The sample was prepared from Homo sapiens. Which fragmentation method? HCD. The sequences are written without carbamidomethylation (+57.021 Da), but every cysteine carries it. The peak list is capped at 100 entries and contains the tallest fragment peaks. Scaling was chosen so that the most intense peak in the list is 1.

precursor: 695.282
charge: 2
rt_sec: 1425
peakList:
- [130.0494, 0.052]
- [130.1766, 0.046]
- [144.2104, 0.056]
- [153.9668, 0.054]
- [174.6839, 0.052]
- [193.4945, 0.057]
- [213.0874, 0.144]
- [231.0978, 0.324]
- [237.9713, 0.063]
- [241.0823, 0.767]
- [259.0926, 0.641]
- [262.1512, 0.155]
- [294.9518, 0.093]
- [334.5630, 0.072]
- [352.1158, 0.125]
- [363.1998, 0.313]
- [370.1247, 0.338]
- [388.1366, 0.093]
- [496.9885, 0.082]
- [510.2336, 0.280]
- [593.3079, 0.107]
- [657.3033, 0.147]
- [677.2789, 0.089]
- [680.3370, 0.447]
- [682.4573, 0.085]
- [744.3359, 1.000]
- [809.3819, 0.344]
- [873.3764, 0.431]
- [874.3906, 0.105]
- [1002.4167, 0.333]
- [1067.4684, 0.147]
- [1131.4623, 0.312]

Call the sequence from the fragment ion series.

The 2+ precursor ion, m/z 695.282, has neutral mass 1388.549 Da.

Reading the y ions from the C-terminus, with water plus a proton (19.018) as the start:
y2 262.1512: +243.1334 = a gap that could be D + K, or R + S
y3 363.1998: +101.0486 = T
y4 510.2336: +147.0338 = M(+15.99)
y5 657.3033: +147.0697 = F
y6 744.3359: +87.0326 = S
y7 873.3764: +129.0405 = E
y8 1002.4167: +129.0403 = E
y9 1131.4623: +129.0456 = E
Taking the last y ion from MH+ leaves 258.09 = a mass that would fit E + E

b series (read from the N-terminus; start 1.007, a proton):
b2 259.0926: +258.0853 = a mass that would fit E + E
b3 388.1366: +129.0440 = E

Combined: {258.0853}EEESFM(ox)T{243.1334}. These steps give only the mass of each gap.

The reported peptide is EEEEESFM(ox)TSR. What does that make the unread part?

The gap of 258.0853 is EE, calculated 258.085.
The gap of 243.1334 is SR, calculated 243.133.
Peptide mass: 1388.540 Da (calculated).

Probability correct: 0.99
Fragment ions: 231.0978 -> a2 | 241.0823 -> b2-H2O | 259.0926 -> b2 | 262.1512 -> y2 | 363.1998 -> y3 | 370.1247 -> b3-H2O | 388.1366 -> b3 | 510.2336 -> y4 | 593.3079 -> y5-CH4SO | 657.3033 -> y5 | 680.3370 -> y6-CH4SO | 744.3359 -> y6 | 809.3819 -> y7-CH4SO | 873.3764 -> y7 | 1002.4167 -> y8 | 1067.4684 -> y9-CH4SO | 1131.4623 -> y9